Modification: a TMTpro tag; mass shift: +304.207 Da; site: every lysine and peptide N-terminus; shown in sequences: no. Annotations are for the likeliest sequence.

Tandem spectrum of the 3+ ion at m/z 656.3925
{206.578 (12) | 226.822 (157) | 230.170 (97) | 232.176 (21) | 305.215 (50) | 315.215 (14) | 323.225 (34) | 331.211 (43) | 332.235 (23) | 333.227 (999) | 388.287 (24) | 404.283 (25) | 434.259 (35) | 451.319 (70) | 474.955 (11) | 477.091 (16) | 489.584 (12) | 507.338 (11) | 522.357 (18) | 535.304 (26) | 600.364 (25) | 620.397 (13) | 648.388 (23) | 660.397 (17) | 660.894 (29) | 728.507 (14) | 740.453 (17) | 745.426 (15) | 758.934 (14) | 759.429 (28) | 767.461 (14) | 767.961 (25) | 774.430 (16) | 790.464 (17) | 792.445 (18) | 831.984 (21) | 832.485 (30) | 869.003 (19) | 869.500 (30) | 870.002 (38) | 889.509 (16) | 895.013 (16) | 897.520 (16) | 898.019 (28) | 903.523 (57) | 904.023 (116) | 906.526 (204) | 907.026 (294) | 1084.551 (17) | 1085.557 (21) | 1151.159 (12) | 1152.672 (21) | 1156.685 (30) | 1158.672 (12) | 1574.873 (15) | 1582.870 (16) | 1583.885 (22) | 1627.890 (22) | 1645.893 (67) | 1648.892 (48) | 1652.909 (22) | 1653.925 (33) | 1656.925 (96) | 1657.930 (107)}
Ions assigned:
cleaved tag: 305.22
b(1): 434.26
y(1): 451.32
b(2): 535.30
a(3): 620.40
b(3): 648.39
y(6) 2+: 660.40
b(8) 2+: 758.93
y(8) 2+: 767.46
y(8) 2+ M+1: 767.96
b(5)-H2O: 774.43
b(5): 792.45
b(7): 1084.55
b(7) M+1: 1085.56
Candidate: ETLGSYEKK (90%)
PTMs: only the fixed ones; Chemical formula: C70[13C]21H150N14[15N]6O26; Matched intensity: 10%; Bonds covered: 6 of 8; Observed mass: 1966.156 Da

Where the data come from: The enzyme used for digestion was trypsin. What were the spectra measured on? Orbitrap Fusion Lumos.